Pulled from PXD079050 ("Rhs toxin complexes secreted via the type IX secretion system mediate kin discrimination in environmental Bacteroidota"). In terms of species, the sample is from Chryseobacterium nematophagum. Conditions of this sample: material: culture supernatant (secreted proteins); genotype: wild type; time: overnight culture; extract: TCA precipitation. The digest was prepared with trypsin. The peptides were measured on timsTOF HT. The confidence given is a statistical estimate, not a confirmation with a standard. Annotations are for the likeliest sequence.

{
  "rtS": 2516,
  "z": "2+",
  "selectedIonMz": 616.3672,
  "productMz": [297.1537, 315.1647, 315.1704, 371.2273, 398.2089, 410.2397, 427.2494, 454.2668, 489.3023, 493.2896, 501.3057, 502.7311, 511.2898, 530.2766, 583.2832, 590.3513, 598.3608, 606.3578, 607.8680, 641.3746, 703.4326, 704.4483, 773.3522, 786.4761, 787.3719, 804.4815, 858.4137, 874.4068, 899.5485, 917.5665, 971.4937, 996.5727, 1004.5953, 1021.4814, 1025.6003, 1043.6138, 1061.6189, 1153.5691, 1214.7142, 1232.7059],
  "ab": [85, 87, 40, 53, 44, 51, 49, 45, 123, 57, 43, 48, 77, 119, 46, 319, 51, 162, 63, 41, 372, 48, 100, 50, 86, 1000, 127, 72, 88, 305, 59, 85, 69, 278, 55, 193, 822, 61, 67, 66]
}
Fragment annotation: b4-H2O 297.1537, b4 315.1647, y3-NH3 371.2273, b5-H2O 410.2397, y4 489.3023, b6-H2O 511.2898, y5 590.3513, y6 703.4326, y7-H2O 786.4761, y7 804.4815, y8-H2O 899.5485, y8 917.5665, y9 1004.5953, y10-H2O 1043.6138, y10 1061.6189
Candidate peptides: {"GIGSLTLTTQLK": 0.99}
Modifications: none
Elemental formula: C54H98N14O18
Backbone bonds with an ion: 7 of 11
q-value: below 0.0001
From protein: T9SS C-terminal target domain-containing protein (D1632_07300, A0A3M7LBS7)